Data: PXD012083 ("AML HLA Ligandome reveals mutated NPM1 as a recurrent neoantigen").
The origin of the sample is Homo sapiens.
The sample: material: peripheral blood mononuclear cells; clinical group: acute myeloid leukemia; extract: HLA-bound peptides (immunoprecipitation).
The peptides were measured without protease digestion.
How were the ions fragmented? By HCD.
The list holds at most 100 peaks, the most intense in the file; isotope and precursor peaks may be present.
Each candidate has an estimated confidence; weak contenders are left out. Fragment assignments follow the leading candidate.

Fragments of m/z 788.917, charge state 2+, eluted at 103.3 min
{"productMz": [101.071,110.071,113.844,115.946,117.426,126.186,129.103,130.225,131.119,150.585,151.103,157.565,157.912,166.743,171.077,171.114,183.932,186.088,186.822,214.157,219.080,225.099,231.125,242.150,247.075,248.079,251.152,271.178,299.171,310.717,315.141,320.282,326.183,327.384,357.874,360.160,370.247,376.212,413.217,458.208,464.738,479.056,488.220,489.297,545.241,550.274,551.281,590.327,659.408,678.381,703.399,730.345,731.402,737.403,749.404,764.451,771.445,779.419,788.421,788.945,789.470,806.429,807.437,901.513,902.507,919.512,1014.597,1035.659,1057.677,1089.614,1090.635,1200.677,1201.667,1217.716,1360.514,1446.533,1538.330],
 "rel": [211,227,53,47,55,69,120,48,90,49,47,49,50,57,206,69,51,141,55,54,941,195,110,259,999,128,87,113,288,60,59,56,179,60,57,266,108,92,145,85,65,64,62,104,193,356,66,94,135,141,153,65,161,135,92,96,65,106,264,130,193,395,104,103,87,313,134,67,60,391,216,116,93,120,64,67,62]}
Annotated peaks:
326.183: y(3)+
413.217: y(4)+
550.274: y(5)+
749.404: y(7)+
806.429: y(8)+
919.512: y(9)+
1089.614: y(11)+
731.402: y(14)++
247.075: b(2)+
360.160: b(3)+
488.220: b(4)+
545.241: b(5)+
171.114: y(2)-H2O+
901.513: y(9)-H2O+
1014.597: y(10)-H2O+
219.080: a(2)+
186.088: int. QG
214.157: int. LQ-CO
225.099: int. HS
242.150: int. LQ
251.152: int. HL
299.171: int. LQG
370.247: int. IGAK
101.071: Q immonium
110.071: H immonium
248.079: b(2)+ M+1
551.281: y(5)+ M+1
807.437: y(8)+ M+1
Assignment: DMLQGIIGAKHSHLG 99%
Modified residues: none; Elemental formula: C68H113N21O20S; Theoretical neutral mass: 1575.8191 Da; Explained intensity: 60%; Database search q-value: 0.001; Protein: Stomatin (STOM, P27105); Position in protein: 274-288; Taxon: Homo sapiens